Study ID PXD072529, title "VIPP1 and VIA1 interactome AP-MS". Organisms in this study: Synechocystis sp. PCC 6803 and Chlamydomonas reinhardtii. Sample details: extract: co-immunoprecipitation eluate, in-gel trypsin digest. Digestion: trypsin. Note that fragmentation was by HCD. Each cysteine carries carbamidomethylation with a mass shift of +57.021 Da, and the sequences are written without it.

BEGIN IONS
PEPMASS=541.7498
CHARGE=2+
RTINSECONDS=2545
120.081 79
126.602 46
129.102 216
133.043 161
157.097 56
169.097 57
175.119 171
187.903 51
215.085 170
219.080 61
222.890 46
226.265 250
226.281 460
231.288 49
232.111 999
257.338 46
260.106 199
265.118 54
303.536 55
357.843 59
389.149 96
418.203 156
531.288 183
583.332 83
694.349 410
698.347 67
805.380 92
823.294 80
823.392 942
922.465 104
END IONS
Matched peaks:
- 175.12: y1
- 418.20: y3
- 531.29: y4
- 694.35: y5
- 823.39: y6
- 922.47: y7
- 260.11: b2
- 389.15: b3
- 805.38: y6-H2O
- 133.04: a1
- 232.11: a2
Proposed peptides:
* CVEYLNER (near certain)
Chemical formula: C45H71N13O16S; Monoisotopic mass: 1081.4862 Da; Precursor mass error: -1.1 ppm; Bonds covered: 6 of 7; Measured neutral mass: 1081.485 Da